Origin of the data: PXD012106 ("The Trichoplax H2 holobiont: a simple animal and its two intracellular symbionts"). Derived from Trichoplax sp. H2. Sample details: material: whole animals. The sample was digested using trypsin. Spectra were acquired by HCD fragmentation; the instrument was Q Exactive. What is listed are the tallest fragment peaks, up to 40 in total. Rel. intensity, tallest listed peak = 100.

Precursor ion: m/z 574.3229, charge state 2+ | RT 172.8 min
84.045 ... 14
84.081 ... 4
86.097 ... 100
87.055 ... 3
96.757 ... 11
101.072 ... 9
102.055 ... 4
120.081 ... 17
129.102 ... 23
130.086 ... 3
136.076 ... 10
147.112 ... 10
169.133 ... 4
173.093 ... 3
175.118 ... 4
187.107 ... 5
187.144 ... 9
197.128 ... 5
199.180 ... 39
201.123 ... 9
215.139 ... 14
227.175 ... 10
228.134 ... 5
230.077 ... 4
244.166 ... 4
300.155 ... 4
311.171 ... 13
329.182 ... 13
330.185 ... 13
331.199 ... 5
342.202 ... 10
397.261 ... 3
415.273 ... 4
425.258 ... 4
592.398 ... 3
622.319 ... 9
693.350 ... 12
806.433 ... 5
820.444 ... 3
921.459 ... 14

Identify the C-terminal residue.
That is lysine (K).

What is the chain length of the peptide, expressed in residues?
Its length is 10 residues.

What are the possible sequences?
1. LLDLAYQSPK, probability 99%

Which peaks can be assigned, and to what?
84.045 [Imm-Q-NH3]; 84.081 [Imm-K-NH3]; 86.097 [Imm-L/I]; 101.072 [Imm-Q]; 129.102 [y1-H2O+]; 130.086 [y1-NH3+]; 136.076 [Imm-Y]; 147.112 [y1+]; 199.180 [a2+]; 227.175 [b2+]; 244.166 [y2+]; 300.155 [int DLA]; 331.199 [y3+]; 342.202 [b3+]; 622.319 [y5+]; 693.350 [y6+]; 806.433 [y7+]; 921.459 [y8+]

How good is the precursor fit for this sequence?
The deviation from the calculated m/z of 574.3215 is +2.4 ppm.

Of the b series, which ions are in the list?
b2 and b3.

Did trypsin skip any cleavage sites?
The peptide contains none.